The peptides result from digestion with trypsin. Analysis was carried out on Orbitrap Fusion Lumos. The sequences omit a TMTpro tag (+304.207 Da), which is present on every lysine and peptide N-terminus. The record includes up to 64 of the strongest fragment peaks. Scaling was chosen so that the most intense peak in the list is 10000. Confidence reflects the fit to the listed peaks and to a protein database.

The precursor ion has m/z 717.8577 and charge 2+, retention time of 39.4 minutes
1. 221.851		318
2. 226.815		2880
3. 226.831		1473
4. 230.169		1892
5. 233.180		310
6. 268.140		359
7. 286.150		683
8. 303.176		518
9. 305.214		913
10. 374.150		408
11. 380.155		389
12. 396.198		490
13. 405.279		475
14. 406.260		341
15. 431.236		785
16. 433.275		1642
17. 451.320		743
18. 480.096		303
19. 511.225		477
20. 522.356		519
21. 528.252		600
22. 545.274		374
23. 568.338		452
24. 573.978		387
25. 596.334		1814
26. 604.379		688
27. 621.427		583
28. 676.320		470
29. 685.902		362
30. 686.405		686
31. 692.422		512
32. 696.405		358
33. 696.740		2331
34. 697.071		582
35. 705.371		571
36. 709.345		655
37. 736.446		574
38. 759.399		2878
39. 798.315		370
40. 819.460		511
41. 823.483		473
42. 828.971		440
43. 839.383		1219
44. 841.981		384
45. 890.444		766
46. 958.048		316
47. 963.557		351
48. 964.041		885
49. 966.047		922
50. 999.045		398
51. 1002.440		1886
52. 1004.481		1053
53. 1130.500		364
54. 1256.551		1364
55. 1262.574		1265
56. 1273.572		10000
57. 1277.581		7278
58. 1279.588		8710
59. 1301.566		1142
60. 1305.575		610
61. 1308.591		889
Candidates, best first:
1) QYYMNQQR [confident, 99%]
Modifications: only the fixed ones
Theoretical neutral mass: 1433.7046 Da
Error: -2.6 ppm
Intensity explained: 24%
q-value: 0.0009
Neutral mass: 1433.701 Da
Residues the ladder does not order: Q7-R8
Peaks accounted for:
m/z 286.150: y2-17
m/z 303.176: y2
m/z 305.214: intact tag
m/z 374.150: int MNQ
m/z 405.279: a1
m/z 431.236: y3
m/z 433.275: b1
m/z 528.252: y4-17
m/z 545.274: y4
m/z 568.338: a2
m/z 596.334: b2
m/z 676.320: y5
m/z 709.345: parent-17^2
m/z 759.399: b3
m/z 839.383: y6
m/z 890.444: b4
m/z 1002.440: y7
m/z 1004.481: b5